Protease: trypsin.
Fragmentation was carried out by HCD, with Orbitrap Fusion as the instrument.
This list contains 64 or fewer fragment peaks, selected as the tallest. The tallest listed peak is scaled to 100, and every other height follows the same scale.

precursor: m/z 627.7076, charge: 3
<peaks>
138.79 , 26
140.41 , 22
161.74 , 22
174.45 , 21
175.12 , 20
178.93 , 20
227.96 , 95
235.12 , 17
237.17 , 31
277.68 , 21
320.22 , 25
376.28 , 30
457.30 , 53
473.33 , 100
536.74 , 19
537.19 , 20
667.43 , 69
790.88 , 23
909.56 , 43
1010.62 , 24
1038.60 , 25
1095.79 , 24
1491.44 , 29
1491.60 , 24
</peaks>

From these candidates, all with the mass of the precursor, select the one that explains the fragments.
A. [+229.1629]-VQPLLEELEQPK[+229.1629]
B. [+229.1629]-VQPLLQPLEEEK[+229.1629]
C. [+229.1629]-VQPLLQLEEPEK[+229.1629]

A fits best. b and y ions with a match: 7 for A, 3 for B and 3 for C.

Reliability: 99%
Fragment annotation: 376.28 (y1+) | 473.33 (y2+) | 237.17 (y2++) | 457.30 (b2+) | 667.43 (b4+) | 909.56 (b6+) | 1038.60 (b7+)